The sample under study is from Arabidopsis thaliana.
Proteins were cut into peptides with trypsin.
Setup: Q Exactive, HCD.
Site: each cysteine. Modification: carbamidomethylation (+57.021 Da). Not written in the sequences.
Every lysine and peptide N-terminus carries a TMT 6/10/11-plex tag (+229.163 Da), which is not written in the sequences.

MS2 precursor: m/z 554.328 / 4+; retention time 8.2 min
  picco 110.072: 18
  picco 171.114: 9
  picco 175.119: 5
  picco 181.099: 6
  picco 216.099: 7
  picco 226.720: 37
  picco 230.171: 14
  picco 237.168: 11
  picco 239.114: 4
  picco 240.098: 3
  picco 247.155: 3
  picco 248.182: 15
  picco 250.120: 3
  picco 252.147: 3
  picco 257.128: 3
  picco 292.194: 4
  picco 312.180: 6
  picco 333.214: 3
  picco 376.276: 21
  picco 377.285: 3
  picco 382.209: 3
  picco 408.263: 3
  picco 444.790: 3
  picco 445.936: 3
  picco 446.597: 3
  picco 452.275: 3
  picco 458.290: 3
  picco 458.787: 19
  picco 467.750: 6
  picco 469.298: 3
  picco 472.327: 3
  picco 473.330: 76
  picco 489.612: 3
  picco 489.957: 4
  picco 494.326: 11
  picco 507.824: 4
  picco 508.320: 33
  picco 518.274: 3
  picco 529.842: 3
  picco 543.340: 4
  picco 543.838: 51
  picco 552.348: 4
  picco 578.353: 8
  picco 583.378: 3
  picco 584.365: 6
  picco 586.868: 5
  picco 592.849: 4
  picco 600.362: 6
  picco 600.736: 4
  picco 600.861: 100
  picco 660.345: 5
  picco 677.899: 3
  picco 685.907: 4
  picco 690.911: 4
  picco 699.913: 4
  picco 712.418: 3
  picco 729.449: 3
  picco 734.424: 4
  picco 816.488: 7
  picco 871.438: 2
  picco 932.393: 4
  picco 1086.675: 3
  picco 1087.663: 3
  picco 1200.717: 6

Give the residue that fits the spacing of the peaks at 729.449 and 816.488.
Subtraction gives 87.039, which matches the residue mass of serine (S) (87.032).

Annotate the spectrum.
376.28 is y1+; 473.33 is y2+; 237.17 is y2++; 729.45 is y4+; 816.49 is y5+; 408.26 is b3++; 458.79 is b4++; 508.32 is b5++; 1086.68 is b6+; 543.84 is b6++; 1200.72 is b7+; 600.86 is b7++; 699.91 is b9++; 583.38 is y3-H2O+; 584.37 is y3-NH3+; 712.42 is y4-NH3+; 690.91 is b9-H2O++; 734.42 is b10-H2O++; 171.11 is VA internal; 216.10 is NT internal; 257.13 is QQ internal; 382.21 is VANP internal; 230.17 is cleaved tag; 377.29 is y1+ 13C; 1087.66 is b6+ 13C

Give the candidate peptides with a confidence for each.
KNNTVANPTSQQPK (confidence 90%)

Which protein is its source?
Protein DNA-DAMAGE INDUCIBLE 1 (DDI1, Q1EBV4), residues 353 to 366 (shared; other genes: 1).

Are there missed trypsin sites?
1, namely after K1.